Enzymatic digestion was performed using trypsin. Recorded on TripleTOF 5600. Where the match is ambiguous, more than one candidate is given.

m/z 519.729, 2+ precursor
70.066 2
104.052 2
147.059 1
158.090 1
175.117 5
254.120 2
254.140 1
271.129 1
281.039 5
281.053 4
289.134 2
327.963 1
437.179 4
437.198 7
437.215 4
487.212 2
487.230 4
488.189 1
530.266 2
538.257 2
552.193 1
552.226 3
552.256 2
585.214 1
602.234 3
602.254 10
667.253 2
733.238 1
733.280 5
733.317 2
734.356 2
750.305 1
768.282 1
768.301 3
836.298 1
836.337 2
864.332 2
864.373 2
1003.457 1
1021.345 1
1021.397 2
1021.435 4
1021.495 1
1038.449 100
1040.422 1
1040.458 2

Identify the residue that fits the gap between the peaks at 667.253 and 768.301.
Spacing 101.048 -> threonine (T), residue mass 101.048.

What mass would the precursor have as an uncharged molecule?
1037.443 Da, calculated as (m/z − 1.00728) × 2.

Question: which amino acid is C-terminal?
Arginine, written R.

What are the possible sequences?
NRTDDMMR (0.99)

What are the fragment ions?
1038.45 precursor | 602.25 b5 | 437.20 y3 | 175.12 y1 | 733.28 b6 | 487.23 b4 | 768.30 y6 | 552.23 y4 | 289.13 y2-NH3 | 667.25 y5 | 104.05 imm M | 254.12 b2-NH3 | 864.33 b7 | 836.34 a7 | 158.09 y1-NH3

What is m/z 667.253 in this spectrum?
The signal at m/z 667.253 is annotated y5: the last 5 residues (DDMMR), charge 1+.

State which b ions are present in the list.
b4, b5, b6 and b7.

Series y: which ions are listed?
y1, y3, y4, y5 and y6.